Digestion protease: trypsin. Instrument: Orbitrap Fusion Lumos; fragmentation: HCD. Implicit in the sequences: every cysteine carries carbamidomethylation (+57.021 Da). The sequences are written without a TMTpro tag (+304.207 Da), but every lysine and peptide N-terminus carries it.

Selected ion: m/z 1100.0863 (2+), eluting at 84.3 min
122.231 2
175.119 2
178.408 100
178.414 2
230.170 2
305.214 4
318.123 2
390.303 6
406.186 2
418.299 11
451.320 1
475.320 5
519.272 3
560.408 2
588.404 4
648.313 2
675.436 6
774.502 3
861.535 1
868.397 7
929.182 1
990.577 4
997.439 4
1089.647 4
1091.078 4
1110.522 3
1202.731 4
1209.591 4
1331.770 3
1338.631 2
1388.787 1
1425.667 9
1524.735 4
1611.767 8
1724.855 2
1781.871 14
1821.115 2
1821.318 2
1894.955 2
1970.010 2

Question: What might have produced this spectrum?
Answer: IGLSVSEVIEGYEIACR
Chance of being right: 0.99
Also possible: none found

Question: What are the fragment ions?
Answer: 1781.871 y16, 418.299 b1, 1425.667 y12, 1611.767 y14, 868.397 y7, 390.303 a1, 675.436 b4, 475.320 b2, 1089.647 b8, 1209.591 y10, 997.439 y8, 1202.731 b9, 588.404 b3, 305.214 intact tag, 990.577 b7, 1524.735 y13, 1091.078 precursor-H2O++, 774.502 b5, 519.272 y4, 1110.522 y9, 1331.770 b10, 1724.855 y15, 1338.631 y11, 318.123 y2-NH3, 175.119 y1, 560.408 a3, 648.313 y5, 406.186 y3, 861.535 b6, 1388.787 b11

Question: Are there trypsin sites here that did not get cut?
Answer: None.

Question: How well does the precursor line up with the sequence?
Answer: Expected m/z 1100.0862; deviation +0.1 ppm.

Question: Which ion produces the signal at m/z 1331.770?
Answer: The identity of the m/z 1331.770 peak is b10: the first 10 residues (IGLSVSEVIE), charge 1+.